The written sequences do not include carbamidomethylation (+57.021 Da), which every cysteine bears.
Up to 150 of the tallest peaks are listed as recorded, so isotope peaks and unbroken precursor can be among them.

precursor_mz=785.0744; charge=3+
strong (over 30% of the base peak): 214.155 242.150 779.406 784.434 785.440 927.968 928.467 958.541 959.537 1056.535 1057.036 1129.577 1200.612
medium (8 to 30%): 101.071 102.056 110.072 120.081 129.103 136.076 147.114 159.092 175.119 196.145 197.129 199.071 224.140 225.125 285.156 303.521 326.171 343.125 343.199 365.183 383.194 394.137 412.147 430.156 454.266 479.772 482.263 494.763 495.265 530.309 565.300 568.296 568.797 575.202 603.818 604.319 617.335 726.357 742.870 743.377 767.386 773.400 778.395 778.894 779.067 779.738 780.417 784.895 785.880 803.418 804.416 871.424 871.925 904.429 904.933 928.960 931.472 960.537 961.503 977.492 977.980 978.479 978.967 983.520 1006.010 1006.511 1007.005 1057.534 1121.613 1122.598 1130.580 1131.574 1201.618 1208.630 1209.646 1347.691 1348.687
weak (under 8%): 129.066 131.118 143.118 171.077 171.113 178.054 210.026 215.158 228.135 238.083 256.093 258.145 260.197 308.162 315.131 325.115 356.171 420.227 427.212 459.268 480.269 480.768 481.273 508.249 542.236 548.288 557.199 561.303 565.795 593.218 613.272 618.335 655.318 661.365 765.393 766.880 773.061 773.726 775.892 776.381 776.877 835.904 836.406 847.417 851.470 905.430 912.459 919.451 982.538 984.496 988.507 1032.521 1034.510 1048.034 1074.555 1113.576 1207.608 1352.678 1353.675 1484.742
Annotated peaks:
ion	m/z
y1	175.119
y4	459.268
y5	530.309
y6	617.335
y7	803.418
y8	931.472
y9	1032.521
y10	1129.577
y11	1200.612
y12	1347.691
y13	1484.742
y13 2+	742.870
y14 2+	778.395
y15 2+	835.904
y16 2+	871.424
y17 2+	927.968
y18 2+	977.492
y19 2+	1006.010
y20 2+	1056.535
b2	242.150
b3	343.199
b17 2+	912.459
y9-NH3 2+	508.249
y17-NH3 2+	919.451
b2-H2O	224.140
b2-NH3	225.125
b3-NH3	326.171
b4-NH3	383.194
b5-NH3	482.263
b9-H2O	851.470
b10-H2O 2+	494.763
b11-H2O 2+	568.296
b12-NH3	1207.608
b12-H2O 2+	603.818
b15-NH3 2+	767.386
a1	101.071
a2	214.155
prec-H2O 3+	779.067
internal AG	129.066
internal NL	228.135
internal TGV	258.145
internal GNL	285.156
internal AHF	356.171
internal AHFA	427.212
Imm-H	110.072
Imm-F	120.081
Imm-W	159.092
a2 isotope	215.158
b10-H2O 2+ isotope	495.265
b11-H2O 2+ isotope	568.797
b12-H2O 2+ isotope	604.319
y6 isotope	618.335
y13 2+ isotope	743.377
y14 2+ isotope	778.894
prec-H2O 3+ isotope	779.406
prec-H2O 3+ 2nd isotope	779.738
y7 isotope	804.416
y15 2+ isotope	836.406
y16 2+ isotope	871.925
y17 2+ isotope	928.467
y19 2+ isotope	1006.511
y19 2+ 2nd isotope	1007.005
y20 2+ isotope	1057.036
y20 2+ 2nd isotope	1057.534
y10 isotope	1130.580
y10 2nd isotope	1131.574
y11 isotope	1201.618
y12 isotope	1348.687
Leading candidate: QLTGVLADAHFAPTQWSAGNLR
Conf.: almost certain
Runners-up: -
Chemical formula: C105H161N31O31
Matched intensity: 51%
Backbone bonds with an ion: 18 of 21
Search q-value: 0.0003
Source protein: UDP-N-acetylglucosamine 2-epimerase (non-hydrolyzing) (wecB, A0ABT6TTT3)
Measured neutral mass: 2352.201 Da
Order taken from the database: Q1-L2, G19-L21

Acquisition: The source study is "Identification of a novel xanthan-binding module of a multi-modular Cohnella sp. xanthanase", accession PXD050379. Organism(s): Cohnella sp. Recorded for this sample: strain: 56 VKM B-36720; genome: JAZDQE000000000; material: culture supernatant (secretome); extract: in-gel tryptic digest. Digestion enzyme: trypsin. The spectra come from Q Exactive HF, and fragmentation was by HCD.